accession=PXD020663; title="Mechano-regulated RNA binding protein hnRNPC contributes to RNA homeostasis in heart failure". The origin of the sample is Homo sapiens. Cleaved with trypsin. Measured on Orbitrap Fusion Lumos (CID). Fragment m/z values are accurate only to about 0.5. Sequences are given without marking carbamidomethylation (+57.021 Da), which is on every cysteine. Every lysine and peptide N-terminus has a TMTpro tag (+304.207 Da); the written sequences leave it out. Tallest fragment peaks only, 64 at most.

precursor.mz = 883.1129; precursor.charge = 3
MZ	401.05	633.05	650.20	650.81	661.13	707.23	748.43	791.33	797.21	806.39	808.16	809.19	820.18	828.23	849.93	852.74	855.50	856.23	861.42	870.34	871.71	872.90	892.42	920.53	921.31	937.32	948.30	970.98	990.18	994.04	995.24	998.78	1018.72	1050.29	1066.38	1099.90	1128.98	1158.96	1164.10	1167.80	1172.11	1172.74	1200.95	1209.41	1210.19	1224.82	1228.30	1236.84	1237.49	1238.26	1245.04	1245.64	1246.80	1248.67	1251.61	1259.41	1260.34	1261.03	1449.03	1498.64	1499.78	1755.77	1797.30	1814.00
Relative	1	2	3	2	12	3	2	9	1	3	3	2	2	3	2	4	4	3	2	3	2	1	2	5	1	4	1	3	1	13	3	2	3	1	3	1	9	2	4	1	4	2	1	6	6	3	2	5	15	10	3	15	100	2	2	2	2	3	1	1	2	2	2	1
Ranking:
#1 SGPDCAGSLKEETGPSYQR [99%]
Formula: C99[13C]14H181N27[15N]4O39S; Explained intensity: 30%; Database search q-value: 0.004; Source protein: Synaptopodin-2 (SYNPO2, Q9UMS6); Protein positions: 148-166
Peak labels:
650.20 → y_5
661.13 → b_4
707.23 → y_6
791.33 → b_10++
806.39 → y_11++
808.16 → y_7
809.19 → y_7 isotope
849.93 → y_12++
920.53 → b_12++
937.32 → y_8
970.98 → b_13++
994.04 → y_15++
1066.38 → y_9
1128.98 → y_18++
1164.10 → b_17-H2O++
1237.49 → b_18++
1498.64 → y_10
1755.77 → y_13